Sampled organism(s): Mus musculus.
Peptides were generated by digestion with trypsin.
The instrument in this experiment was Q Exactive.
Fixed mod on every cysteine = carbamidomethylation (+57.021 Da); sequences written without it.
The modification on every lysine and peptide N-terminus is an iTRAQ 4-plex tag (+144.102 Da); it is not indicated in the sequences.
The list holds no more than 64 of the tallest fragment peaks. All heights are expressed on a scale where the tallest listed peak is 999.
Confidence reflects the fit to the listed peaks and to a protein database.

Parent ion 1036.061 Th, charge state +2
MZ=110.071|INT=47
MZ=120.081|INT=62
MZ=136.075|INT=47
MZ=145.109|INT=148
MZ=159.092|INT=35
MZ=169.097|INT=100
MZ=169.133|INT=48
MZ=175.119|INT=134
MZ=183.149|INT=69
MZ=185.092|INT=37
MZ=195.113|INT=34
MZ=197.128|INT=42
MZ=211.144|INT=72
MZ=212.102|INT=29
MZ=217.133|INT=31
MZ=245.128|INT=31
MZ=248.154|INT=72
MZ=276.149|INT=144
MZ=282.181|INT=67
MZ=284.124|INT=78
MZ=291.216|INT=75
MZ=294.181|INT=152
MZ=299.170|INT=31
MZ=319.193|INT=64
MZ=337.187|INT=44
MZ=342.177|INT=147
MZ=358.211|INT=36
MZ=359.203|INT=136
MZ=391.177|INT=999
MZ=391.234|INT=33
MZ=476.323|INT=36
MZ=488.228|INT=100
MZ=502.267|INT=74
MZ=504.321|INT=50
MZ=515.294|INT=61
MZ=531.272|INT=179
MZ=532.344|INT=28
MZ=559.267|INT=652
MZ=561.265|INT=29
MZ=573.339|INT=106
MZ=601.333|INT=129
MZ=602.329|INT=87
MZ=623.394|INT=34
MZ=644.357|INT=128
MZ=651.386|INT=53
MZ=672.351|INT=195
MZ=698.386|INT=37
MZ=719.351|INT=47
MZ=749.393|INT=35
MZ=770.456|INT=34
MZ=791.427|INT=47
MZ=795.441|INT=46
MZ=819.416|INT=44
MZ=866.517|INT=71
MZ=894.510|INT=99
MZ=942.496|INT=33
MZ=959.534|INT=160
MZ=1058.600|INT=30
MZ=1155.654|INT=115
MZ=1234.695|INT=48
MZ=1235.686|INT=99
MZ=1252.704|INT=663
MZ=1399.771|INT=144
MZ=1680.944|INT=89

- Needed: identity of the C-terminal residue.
  The residue is arginine (R).

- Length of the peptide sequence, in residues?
  The peptide is 18 residues long.

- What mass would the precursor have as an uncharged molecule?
  Mass (neutral) 2070.107 Da, computed as (m/z − 1.00728) × 2.

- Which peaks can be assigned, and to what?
  - y1 +R, 175.119
- y3 +PS, 359.203
- y5 +GV, 515.294
- y6 +S, 602.329
- y7 +F, 749.393
- y9 +PL, 959.534
- y10 +V, 1058.600
- y11 +P, 1155.654
- y12 +P, 1252.704
- y13 +F, 1399.771
- y16 +PAL, 1680.944
- b1 +M, 276.149
- b2 +D, 391.177
- b3 +P, 488.228
- b4 +A, 559.267
- b5 +L, 672.351
- b6 +F, 819.416
- y2-NH3, 245.128
- y3-NH3, 342.177
- y9-NH3, 942.496
- y12-H2O, 1234.695
- y12-NH3, 1235.686
- a1, 248.154
- a4, 531.272
- a5, 644.357
- a6, 791.427
- PA internal, 169.097
- PV-CO internal, 169.133
- PL-CO internal, 183.149
- PS internal, 185.092
- PP internal, 195.113
- PV internal, 197.128
- PL internal, 211.144
- PAL internal, 282.181
- DPA internal, 284.124
- PPV internal, 294.181
- LFP internal, 358.211
- PPVP internal, 391.234
- PLFSG internal, 502.267
- PPVPL internal, 504.321
- PLFSGV internal, 601.333
- PPVPLF internal, 651.386
- F immonium, 120.081
- intact tag, 145.109

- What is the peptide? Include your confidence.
  MDPALFPPVPLFSGVPSR
Assignment confidence: confident

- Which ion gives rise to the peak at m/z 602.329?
  m/z 602.329 is due to y6, that is, the last 6 residues (SGVPSR), charge 1+.

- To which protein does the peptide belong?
  Mannosyl-oligosaccharide glucosidase (Mogs, Q80UM7), residues 421 to 438.

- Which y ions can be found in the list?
  y1, y3, y5, y6, y7, y9, y10, y11, y12, y13 and y16.

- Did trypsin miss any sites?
  No, none.